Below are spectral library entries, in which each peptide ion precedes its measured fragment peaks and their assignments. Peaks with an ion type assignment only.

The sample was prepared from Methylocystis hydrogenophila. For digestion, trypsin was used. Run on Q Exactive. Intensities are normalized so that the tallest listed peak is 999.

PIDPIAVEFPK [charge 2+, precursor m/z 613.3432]
86.097 816 L/I immonium
120.081 157 F immonium
129.103 78 y1-18
147.113 61 y1
183.149 999 a2
211.144 298 b2
244.166 205 y2
282.181 55 internal PIA
300.155 59 internal AVE
326.171 542 b3
391.234 118 y3
397.209 72 internal DPIA
450.762 66 y8^2
510.293 75 internal PIAVE
520.276 71 y4
619.343 81 y5
657.362 72 internal PIAVEF
690.382 119 y6
803.464 42 y7
900.517 454 y8
1015.546 410 y9
1128.635 97 y10
Probability correct: 0.99

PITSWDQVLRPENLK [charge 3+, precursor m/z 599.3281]
129.102 170 y1-18
130.086 102 y1-17
147.113 184 y1
159.091 202 W immonium
183.149 999 a2
211.144 263 b2
260.197 60 y2
312.191 63 b3
343.162 78 internal DQV
374.240 63 y3
548.829 111 y9^2
593.657 74 precursor-17^3
606.344 84 y10^2
699.384 152 y11^2
742.896 218 y12^2
756.440 86 y6
784.909 53 y13-17^2
793.421 761 y13^2
849.963 164 y14^2
869.523 132 y7
968.594 88 y8
1096.651 72 y9
1211.677 101 y10
Probability correct: 0.99